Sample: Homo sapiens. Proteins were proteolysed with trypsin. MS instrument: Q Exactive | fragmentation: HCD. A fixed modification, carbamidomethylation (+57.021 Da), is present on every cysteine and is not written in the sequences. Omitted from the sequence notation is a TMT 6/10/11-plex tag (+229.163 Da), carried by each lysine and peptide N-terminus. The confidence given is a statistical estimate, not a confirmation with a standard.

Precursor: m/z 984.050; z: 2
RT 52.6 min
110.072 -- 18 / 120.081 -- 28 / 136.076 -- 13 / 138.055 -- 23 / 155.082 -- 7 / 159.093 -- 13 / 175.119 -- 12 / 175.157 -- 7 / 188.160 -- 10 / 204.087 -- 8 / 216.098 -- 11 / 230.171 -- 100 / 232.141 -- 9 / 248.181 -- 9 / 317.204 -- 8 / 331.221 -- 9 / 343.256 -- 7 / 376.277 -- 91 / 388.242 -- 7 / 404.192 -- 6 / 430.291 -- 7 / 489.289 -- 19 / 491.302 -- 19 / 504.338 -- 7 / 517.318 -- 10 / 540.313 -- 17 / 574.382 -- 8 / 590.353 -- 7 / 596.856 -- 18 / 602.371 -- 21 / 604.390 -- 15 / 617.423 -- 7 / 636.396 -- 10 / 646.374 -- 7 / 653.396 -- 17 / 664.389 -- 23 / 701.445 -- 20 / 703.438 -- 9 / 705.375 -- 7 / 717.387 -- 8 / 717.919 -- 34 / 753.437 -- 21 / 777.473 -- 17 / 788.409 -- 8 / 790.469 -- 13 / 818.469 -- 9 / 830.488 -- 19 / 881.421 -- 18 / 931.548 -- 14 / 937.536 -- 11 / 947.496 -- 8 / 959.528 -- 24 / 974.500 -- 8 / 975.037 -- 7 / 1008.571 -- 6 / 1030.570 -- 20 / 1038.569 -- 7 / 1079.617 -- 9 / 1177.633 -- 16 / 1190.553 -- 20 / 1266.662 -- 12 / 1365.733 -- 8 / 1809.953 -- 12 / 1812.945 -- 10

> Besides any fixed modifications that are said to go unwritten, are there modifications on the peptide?
No modifications to list.

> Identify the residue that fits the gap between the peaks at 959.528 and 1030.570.
The two peaks differ by 71.042; this matches alanine (A), residue mass 71.037.

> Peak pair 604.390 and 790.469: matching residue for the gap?
The residue mass of tryptophan (W) is 186.079, which matches the gap of 186.079.

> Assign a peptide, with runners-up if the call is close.
TGTLVEEAFWIDK
Confidence in the match: 99%

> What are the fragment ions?
imm F (120.081); imm W (159.093); cleaved tag (230.171); b1 (331.221); y1 (376.277); b2 (388.242); b3 (489.289); y2 (491.302); a4 (574.382); b4 (602.371); y3 (604.390); b5 (701.445); y4 (790.469); b6 (830.488); y5 (937.536); b7 (959.528); precursor-18^2 (975.037); y6 (1008.571); b8 (1030.570); b9 (1177.633); y8 (1266.662); y9 (1365.733)